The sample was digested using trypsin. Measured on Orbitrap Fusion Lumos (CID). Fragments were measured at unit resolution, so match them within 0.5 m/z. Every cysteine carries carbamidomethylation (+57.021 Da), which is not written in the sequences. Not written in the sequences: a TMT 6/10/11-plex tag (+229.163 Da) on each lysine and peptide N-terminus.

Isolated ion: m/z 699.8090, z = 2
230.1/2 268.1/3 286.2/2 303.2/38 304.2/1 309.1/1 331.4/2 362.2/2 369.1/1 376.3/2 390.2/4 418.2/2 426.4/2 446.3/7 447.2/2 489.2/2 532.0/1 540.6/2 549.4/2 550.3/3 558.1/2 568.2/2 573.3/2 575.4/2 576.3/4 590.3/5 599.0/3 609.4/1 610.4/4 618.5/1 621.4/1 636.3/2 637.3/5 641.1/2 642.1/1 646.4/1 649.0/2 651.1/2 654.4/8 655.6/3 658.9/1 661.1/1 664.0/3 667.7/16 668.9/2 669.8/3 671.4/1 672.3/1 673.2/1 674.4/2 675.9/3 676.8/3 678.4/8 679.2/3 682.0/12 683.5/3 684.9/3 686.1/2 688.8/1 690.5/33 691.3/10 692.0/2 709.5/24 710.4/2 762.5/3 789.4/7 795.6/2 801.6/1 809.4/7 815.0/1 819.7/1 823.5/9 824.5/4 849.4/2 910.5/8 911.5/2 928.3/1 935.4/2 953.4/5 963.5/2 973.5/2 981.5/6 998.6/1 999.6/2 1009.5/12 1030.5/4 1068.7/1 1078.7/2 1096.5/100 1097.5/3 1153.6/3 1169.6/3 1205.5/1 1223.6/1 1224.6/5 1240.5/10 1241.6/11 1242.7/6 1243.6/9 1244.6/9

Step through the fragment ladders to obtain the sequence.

The neutral mass calculated from the precursor m/z 699.8090 and charge 2+ is 1397.603 Da.

y series, reading in from the C-terminus, initial value water plus a proton (19.018):
y 303.2: +284.2 = a gap that fits F + H, or H + M(+15.99), or Q + R (order open)
y 576.3: +273.1 = a gap that fits C(+57.02) + L/I, or S + W (order open)
y 762.5: +186.2 = W
y 849.4: +86.9 = S
y 1009.5: +160.1 = C(+57.02)
How far from the last y ion to MH+? 389.1 = C(+57.02) with the terminal +229.16

Series: b; read from: N-terminus; start: a proton (1.007):
b1 390.2: +389.2 = C(+57.02) with the terminal +229.16
b2 550.3: +160.1 = C(+57.02)
b3 637.3: +87.0 = S
b4 823.5: +186.2 = W
b5 910.5: +87.0 = S
b6 981.5: +71.0 = A
b7 1096.5: +115.0 = D
b8 1153.6: +57.1 = G
b9 1224.6: +71.0 = A
Gap between the last b ion and the whole peptide (MH+, less water): 156.0 = R

Result: CCSWSADGAR, 1397.602 Da (calculated).

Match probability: 99%
Fragment ions: 303.2 y(3) +GAR, 576.3 y(6) +SAD, 762.5 y(7) +W, 849.4 y(8) +S, 1009.5 y(9) +C, 390.2 b(1) +C, 550.3 b(2) +C, 637.3 b(3) +S, 823.5 b(4) +W, 910.5 b(5) +S, 981.5 b(6) +A, 1096.5 b(7) +D, 1153.6 b(8) +G, 1224.6 b(9) +A, 286.2 y(3)-NH3, 963.5 b(6)-H2O, 362.2 a(1), 795.6 a(4), 690.5 precursor-H2O(2+), 824.5 b(4) M+1, 911.5 b(5) M+1, 1097.5 b(7) M+1